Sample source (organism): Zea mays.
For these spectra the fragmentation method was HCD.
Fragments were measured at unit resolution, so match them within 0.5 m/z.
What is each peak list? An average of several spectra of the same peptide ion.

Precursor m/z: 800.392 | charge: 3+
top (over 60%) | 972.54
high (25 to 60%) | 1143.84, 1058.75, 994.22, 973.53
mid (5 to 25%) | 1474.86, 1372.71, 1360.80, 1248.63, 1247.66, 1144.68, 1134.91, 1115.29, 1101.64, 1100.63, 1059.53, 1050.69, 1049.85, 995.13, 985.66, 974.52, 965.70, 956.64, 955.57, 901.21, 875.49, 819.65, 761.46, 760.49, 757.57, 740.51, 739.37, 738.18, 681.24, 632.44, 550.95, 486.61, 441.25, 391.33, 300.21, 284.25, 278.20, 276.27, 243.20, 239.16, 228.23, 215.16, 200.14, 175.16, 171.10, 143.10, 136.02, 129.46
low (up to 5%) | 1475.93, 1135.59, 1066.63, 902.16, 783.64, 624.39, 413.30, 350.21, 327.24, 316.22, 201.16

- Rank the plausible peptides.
    IGLEGEYYNLFKPDQTNNQR (confident)

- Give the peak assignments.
  y8 at 972.54 | y16^2 at 994.22 | y8 13C at 973.53 | y17^2 at 1058.75 | y19^2 at 1143.84 | y6 at 760.49 | y9 at 1100.63 | y14^2 at 901.21 | y10 at 1247.66 | b2 at 171.10 | Y immonium at 136.02 | y13^2 at 819.65 | y12^2 at 738.18 | y9^2 at 550.95 | y10 13C at 1248.63 | y9 13C at 1101.64 | y18^2 at 1115.29 | b6^2 at 300.21 | y6 13C at 761.46 | y15^2 at 965.70 | b3 at 284.25 | y1 at 175.16 | y7 at 875.49 | y8-NH3 at 955.57 | y12 at 1474.86 | y5 at 632.44 | y11 at 1360.80 | y10^2 at 624.39 | b4 at 413.30 | y12 13C at 1475.93